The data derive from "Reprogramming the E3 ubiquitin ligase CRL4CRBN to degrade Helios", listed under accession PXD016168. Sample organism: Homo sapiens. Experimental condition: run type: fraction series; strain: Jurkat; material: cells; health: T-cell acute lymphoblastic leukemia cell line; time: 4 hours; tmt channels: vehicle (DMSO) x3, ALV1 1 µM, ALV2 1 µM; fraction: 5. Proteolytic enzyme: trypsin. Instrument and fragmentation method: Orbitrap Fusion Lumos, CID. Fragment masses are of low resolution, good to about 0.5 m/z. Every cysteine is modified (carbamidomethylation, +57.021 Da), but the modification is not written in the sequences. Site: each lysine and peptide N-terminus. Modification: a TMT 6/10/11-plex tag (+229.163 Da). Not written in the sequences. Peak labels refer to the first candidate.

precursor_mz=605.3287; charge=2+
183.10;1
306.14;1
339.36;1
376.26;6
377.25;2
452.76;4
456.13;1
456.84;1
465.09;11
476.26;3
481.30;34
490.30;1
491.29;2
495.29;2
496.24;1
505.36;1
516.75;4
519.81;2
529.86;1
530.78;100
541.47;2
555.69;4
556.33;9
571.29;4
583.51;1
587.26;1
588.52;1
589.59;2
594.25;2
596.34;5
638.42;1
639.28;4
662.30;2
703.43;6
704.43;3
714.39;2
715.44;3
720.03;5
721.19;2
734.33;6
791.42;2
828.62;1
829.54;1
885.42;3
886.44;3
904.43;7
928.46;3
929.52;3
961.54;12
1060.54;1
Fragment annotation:
306.14: y3 +GVM
476.26: y5 +GL
639.28: y6 +Y
571.29: b4
734.33: b5 +Y
791.42: b6 +G
904.43: b7 +L
961.54: b8 +G
1060.54: b9 +V
596.34: precursor-H2O^2+
Candidate: QAAAYGLGVM (confidence 90%)
Formula: C51[13C]4H89N12[15N]O15S
Calculated monoisotopic mass: 1208.6426 Da
Explained intensity: 16%
Specificity: one end was not made by the enzyme
Order not shown by the fragments: Q1-A4